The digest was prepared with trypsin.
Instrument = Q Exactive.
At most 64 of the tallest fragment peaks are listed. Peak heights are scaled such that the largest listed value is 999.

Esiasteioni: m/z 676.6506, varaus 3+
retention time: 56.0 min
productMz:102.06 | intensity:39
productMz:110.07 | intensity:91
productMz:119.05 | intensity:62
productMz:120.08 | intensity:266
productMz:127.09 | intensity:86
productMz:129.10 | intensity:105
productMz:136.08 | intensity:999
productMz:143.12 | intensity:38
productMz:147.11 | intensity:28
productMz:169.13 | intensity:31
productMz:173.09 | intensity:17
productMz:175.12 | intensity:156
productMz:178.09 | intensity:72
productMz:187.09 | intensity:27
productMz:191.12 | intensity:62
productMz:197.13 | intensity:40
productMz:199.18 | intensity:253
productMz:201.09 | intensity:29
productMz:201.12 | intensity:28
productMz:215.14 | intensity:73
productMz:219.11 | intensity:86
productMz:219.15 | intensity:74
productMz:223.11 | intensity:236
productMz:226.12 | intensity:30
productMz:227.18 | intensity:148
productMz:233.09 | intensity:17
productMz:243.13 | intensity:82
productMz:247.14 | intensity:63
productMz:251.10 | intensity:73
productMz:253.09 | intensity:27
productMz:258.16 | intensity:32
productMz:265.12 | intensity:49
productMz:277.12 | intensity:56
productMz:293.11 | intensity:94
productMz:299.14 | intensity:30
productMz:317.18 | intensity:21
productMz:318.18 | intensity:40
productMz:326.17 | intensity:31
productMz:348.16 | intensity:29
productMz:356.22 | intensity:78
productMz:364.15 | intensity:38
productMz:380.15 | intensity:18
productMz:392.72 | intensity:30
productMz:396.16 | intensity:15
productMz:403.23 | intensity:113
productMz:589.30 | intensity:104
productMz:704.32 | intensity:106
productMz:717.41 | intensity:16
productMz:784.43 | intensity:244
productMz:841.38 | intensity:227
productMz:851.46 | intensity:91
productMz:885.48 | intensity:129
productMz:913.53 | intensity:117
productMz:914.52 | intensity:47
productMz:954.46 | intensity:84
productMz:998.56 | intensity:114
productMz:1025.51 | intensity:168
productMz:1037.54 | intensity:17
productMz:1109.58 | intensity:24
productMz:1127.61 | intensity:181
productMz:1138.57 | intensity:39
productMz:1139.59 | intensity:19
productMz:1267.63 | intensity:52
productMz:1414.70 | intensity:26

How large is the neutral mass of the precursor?
Result 2026.930 Da; calc: (m/z − 1.00728) × 3.

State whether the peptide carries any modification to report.
No reportable modification.

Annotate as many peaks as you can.
102.06 immonium E, 110.07 immonium H, 120.08 immonium F, 136.08 immonium Y, 173.09 internal EA-CO, 175.12 y1, 191.12 internal AF-CO, 201.09 internal EA, 215.14 internal EL-CO, 219.11 internal AF, 223.11 a2, 233.09 b2-H2O, 243.13 internal EL, 251.10 b2, 253.09 internal HD, 265.12 internal YE-CO, 277.12 internal FE, 293.11 internal YE, 348.16 internal EAF, 364.15 internal YEA, 380.15 internal SYE, 396.16 b3-H2O, 403.23 y3, 589.30 y5, 704.32 y6, 841.38 y7, 954.46 y8, 1025.51 y9, 1267.63 y11, 1414.70 y12

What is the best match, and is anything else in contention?
YSYEAFELALHDADVER (0.99)
Probable co-eluting peptide: IIEITPNGIIDR [z=2] - 227.18 b2, 356.22 b3, 784.43 y7, 885.48 y8, 998.56 y9, 1127.61 y10